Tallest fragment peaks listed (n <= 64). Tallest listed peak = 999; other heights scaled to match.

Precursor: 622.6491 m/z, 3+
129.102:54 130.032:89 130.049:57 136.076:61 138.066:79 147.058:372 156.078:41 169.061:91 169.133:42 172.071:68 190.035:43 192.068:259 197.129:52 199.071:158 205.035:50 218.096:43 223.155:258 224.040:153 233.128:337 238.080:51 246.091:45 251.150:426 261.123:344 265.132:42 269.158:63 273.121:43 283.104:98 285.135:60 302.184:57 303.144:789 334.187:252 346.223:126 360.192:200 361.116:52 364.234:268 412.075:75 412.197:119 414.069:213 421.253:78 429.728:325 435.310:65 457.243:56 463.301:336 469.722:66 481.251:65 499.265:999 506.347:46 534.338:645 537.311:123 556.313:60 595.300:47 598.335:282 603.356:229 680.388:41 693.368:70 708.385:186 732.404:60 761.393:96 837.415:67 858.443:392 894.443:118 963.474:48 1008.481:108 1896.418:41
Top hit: HIIVAC[Propionamide]EGNPYVPVHF
Confidence in the match: high
Elemental formula: C87H128N22O22S | Precursor error: -2.1 ppm | Bond coverage: 12 of 15 | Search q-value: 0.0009 | Precursor neutral mass: 1864.925 Da
Fragment matches: 136.076 Imm-Y; 169.133 int VP-CO; 172.071 int GN; 197.129 int VP; 218.096 int AC[Propionamide]-CO; 223.155 a2; 233.128 int PY-CO; 246.091 int AC[Propionamide]; 251.150 b2; 261.123 int PY; 285.135 y2-H2O; 303.144 y2; 334.187 int PVH; 346.223 b3-H2O; 360.192 int PYV; 361.116 int C[Propionamide]EG; 364.234 b3; 429.728 y7++; 435.310 a4; 457.243 int PYVP; 463.301 b4; 481.251 y4-H2O; 499.265 y4; 506.347 a5; 534.338 b5; 556.313 int PYVPV; 598.335 y5; 680.388 a6; 693.368 int PYVPVH; 708.385 b6; 761.393 y6; 837.415 b7; 858.443 y7; 894.443 b8; 1008.481 b9

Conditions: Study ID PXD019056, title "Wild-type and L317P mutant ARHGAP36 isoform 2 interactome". Sample species: Mus musculus. Cleavage enzyme: trypsin.